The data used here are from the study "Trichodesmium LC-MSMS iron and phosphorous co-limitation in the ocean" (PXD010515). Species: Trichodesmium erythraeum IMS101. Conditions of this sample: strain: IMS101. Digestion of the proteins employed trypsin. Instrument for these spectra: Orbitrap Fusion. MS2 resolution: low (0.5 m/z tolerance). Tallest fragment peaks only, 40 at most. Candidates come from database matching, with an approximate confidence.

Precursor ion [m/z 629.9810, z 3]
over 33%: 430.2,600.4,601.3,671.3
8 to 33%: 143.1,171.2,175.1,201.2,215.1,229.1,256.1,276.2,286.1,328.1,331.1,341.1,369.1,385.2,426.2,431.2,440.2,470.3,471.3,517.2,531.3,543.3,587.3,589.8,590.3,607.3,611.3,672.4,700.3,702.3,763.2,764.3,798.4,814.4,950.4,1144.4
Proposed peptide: GLDLVM[+15.9949]VSDKADPPVC[+57.0215]R [good, 90%]
Mods: oxidation on M6 and carbamidomethylation on C16 | Theoretical neutral mass: 1886.9230 Da | Precursor mass error: -1.0 ppm | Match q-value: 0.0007 | Organism: Trichodesmium erythraeum | Precursor neutral mass: 1886.921 Da | Order taken from the database: G1-L2, L4-V7, S8-K10, A11-P13, P14-C16
Fragment ions: [(175.1, "y1"), (531.3, "y4"), (814.4, "y7"), (1144.4, "y10"), (171.2, "b2"), (286.1, "b3"), (143.1, "a2"), (470.3, "a5"), (611.3, "y5-NH3 or y16^3")]